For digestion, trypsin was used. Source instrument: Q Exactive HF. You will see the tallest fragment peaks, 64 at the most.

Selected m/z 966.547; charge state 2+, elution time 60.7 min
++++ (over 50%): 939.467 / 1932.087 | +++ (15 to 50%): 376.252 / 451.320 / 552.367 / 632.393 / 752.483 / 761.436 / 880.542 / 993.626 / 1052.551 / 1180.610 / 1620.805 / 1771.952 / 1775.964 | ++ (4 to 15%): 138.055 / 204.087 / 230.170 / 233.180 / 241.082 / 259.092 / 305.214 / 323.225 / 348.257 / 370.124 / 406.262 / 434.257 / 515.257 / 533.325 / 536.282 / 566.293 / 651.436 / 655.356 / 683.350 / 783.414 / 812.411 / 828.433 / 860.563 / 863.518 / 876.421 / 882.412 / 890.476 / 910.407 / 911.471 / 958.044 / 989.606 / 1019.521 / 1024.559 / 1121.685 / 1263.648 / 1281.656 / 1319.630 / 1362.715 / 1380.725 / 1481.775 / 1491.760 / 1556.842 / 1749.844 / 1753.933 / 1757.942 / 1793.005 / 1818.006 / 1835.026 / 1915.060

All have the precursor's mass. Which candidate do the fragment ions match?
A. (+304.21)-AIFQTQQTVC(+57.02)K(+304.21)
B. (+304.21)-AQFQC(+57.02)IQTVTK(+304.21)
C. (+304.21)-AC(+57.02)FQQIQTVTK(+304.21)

Answer: C
How many b and y ions match? 4 for A, 14 for B and 17 for C.

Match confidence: 99%
Assigned peaks: 451.320: y1; 552.367: y2; 651.436: y3; 752.483: y4; 880.542: y5; 993.626: y6; 1121.685: y7; 1556.842: y10; 376.252: b1; 536.282: b2; 683.350: b3; 939.467: b5; 1052.551: b6; 1180.610: b7; 1281.656: b8; 1380.725: b9; 1481.775: b10; 863.518: y5-NH3; 1263.648: b8-H2O; 1362.715: b9-H2O; 348.257: a1; 655.356: a3; 911.471: a5; 1024.559: a6; 1932.087: p; 305.214: intact tag